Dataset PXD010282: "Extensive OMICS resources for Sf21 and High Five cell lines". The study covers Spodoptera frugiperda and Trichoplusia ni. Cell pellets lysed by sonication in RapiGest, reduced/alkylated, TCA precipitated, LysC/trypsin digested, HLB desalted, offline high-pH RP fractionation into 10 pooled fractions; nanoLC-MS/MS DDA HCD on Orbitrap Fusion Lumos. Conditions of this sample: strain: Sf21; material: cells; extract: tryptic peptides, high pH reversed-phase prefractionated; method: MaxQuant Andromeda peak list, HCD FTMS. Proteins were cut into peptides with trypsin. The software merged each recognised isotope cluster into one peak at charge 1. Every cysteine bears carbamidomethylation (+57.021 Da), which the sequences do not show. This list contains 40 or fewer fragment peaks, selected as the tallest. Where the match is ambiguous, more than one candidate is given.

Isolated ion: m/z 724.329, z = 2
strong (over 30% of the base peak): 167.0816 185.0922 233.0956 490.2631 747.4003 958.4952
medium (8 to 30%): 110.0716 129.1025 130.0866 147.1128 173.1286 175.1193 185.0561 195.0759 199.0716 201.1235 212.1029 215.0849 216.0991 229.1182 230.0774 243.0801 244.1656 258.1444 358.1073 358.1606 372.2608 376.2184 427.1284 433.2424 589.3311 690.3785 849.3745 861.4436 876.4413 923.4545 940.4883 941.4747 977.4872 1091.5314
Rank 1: EMDNPNGTVGGTQK
Estimated probability: 0.99
Not ruled out: nothing close
Mods: none
Formula: C57H94N18O24S
Calculated mass: 1446.6409 Da
Backbone bonds with an ion: 9 of 13
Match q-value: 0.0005
Source protein: Guanylate cyclase (LOC118267003, A0A2H1WKG2)
Position in protein: 731-744
Neutral mass: 1446.643 Da
Fragment matches: 129.1025 = y1-H2O; 130.0866 = y1-NH3; 147.1128 = y1; 173.1286 = internal-TV-CO; 201.1235 = internal-TV; 212.1029 = internal-NP; 216.0991 = internal-GGT; 230.0774 = internal-DN; 233.0956 = a2; 243.0801 = b2-H2O; 258.1444 = y2-NH3; 358.1073 = b3-H2O; 376.2184 = y3; 433.2424 = y4; 490.2631 = y5; 589.3311 = y6; 690.3785 = y7; 747.4003 = y8; 861.4436 = y9; 940.4883 = y10-H2O; 941.4747 = y10-NH3; 958.4952 = y10